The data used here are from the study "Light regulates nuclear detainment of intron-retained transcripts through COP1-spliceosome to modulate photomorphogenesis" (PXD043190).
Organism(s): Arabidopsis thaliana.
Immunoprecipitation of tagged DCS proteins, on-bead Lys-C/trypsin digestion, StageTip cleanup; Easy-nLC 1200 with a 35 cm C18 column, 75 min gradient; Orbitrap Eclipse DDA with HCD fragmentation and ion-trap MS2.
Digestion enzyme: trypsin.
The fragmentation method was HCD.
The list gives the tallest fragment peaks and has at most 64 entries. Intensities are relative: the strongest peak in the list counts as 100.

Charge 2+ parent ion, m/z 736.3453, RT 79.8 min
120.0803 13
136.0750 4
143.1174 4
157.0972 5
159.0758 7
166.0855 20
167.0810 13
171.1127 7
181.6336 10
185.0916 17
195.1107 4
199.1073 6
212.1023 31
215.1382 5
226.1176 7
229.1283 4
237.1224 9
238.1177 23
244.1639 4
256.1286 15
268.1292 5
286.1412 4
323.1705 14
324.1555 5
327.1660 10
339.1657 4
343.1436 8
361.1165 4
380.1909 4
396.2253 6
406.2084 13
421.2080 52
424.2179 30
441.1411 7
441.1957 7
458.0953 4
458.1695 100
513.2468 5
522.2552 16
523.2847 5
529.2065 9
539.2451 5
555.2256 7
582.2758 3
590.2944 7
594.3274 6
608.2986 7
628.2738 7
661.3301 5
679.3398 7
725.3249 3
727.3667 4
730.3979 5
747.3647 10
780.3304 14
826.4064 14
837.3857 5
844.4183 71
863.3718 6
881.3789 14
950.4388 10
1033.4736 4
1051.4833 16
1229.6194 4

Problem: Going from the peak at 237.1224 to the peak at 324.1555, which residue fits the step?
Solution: A difference of 87.0331 is observed; it matches serine (S), residue mass 87.0320.

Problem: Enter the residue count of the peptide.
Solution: Length: 14 residues.

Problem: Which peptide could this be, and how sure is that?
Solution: VAPNMDPPQTPSAF [confident]

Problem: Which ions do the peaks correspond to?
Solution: [(120.0803, "imm. F"), (143.1174, "a2"), (166.0855, "y1"), (171.1127, "b2"), (237.1224, "y2"), (238.1177, "int PSA-H2O"), (256.1286, "int PSA"), (268.1292, "int TPS-H2O"), (286.1412, "int TPS"), (323.1705, "int PPQ"), (324.1555, "y3"), (327.1660, "int PQT"), (343.1436, "int PNM"), (361.1165, "int NMD"), (421.2080, "y4"), (424.2179, "int PPQT"), (458.1695, "int PNMD"), (513.2468, "b5"), (522.2552, "y5"), (608.2986, "int PPQTPS"), (628.2738, "b6"), (725.3249, "b7"), (747.3647, "y7"), (826.4064, "y8-H2O"), (844.4183, "y8"), (950.4388, "b9"), (1033.4736, "b10-H2O"), (1051.4833, "b10")]